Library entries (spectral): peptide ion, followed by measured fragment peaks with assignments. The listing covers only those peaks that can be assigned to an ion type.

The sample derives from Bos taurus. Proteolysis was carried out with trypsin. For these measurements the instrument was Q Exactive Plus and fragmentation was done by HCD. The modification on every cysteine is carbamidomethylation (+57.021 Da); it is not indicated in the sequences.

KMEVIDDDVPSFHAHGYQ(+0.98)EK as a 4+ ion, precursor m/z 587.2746
peak(120.080, 5) "immonium F";
peak(129.102, 19) "y_1-H2O";
peak(130.086, 3) "y_1-NH3";
peak(147.113, 13) "y_1";
peak(157.097, 4) "int PS-CO";
peak(185.092, 6) "int PS";
peak(201.124, 21) "int EV-CO";
peak(213.159, 3) "int VI";
peak(229.117, 5) "int EV";
peak(231.062, 4) "int DD";
peak(257.140, 8) "int FH-CO";
peak(258.145, 13) "y_2-H2O";
peak(276.155, 7) "y_2";
peak(285.135, 23) "int FH";
peak(346.087, 13) "int DDD";
peak(372.167, 5) "int SFH";
peak(389.184, 5) "b_3";
peak(434.537, 13) "y_11 3+";
peak(434.871, 17) "y_11 3+ iso1";
peak(459.173, 6) "int IDDD";
peak(488.255, 20) "b_4";
peak(559.259, 6) "y_9 2+";
peak(601.339, 14) "b_5";
peak(602.775, 16) "y_10 2+";
peak(625.282, 15) "y_5";
peak(642.302, 4) "y_11-H2O 2+";
peak(651.301, 100) "y_11 2+";
peak(716.359, 7) "b_6";
peak(762.341, 5) "y_6";
peak(831.392, 4) "b_7";
peak(833.382, 8) "y_7";
peak(946.422, 55) "b_8";
peak(970.431, 7) "y_8"
Estimated probability: 95%

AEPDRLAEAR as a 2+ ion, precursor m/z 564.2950
peak(158.092, 5) "y_1-NH3";
peak(173.092, 21) "a_2";
peak(175.119, 27) "y_1";
peak(185.092, 8) "int PD-CO";
peak(201.087, 14) "b_2";
peak(213.087, 2) "int PD";
peak(229.130, 5) "y_2-NH3";
peak(246.156, 100) "y_2";
peak(349.701, 2) "y_6-NH3 2+";
peak(358.214, 43) "y_6 2+";
peak(375.201, 2) "y_3";
peak(377.199, 2) "b_7 2+";
peak(446.236, 5) "y_4";
peak(455.250, 1) "y_8-H2O 2+";
peak(455.741, 37) "y_8-NH3 2+";
peak(464.254, 83) "y_8 2+";
peak(470.272, 3) "int RLAE";
peak(555.293, 5) "p-H2O 2+";
peak(559.321, 8) "y_5";
peak(569.266, 3) "b_5";
peak(654.357, 2) "a_6";
peak(665.327, 2) "b_6-NH3";
peak(682.352, 12) "b_6";
peak(698.397, 3) "y_6-NH3";
peak(725.391, 2) "a_7";
peak(753.388, 6) "b_7";
peak(813.420, 4) "y_7-NH3";
peak(854.436, 8) "a_8";
peak(882.431, 44) "b_8";
peak(910.474, 19) "y_8-NH3";
peak(925.471, 3) "a_9";
peak(953.467, 7) "b_9"
Estimated probability: 99%

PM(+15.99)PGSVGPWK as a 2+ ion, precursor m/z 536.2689
peak(129.102, 13) "y_1-H2O";
peak(130.086, 10) "y_1-NH3";
peak(147.113, 14) "y_1";
peak(159.092, 14) "immonium W";
peak(181.097, 27) "b_2-CH4SO";
peak(217.101, 11) "a_2";
peak(245.095, 70) "b_2";
peak(414.225, 9) "y_8 2+";
peak(430.243, 12) "y_3";
peak(487.266, 22) "y_4";
peak(504.270, 12) "p-CH4SO 2+";
peak(586.332, 6) "y_5";
peak(673.359, 5) "y_6";
peak(730.381, 8) "y_7";
peak(827.442, 100) "y_8"
Estimated probability: 90%
Other contenders: P(+15.99)MPGSVGPWK (5%)